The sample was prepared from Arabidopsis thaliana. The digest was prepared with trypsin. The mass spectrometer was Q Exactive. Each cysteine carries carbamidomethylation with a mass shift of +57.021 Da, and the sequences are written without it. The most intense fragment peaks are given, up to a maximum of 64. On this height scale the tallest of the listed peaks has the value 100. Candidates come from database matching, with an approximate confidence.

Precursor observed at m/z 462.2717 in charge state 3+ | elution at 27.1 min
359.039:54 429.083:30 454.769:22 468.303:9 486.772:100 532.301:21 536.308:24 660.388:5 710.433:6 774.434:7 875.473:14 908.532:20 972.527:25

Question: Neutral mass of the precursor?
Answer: 1383.793 Da, from (m/z − 1.00728) × 3.

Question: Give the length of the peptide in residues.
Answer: Residue count: 12.

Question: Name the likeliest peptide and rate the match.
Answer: VTIVPTNKPM(+15.99)IR
Certainty: high

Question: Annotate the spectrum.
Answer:
454.769 y8-64(2+)
486.772 y8(2+)
532.301 y4
536.308 y9(2+)
660.388 y5
710.433 y6-64
774.434 y6
875.473 y7
908.532 y8-64
972.527 y8

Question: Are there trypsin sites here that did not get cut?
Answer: No missed cleavages.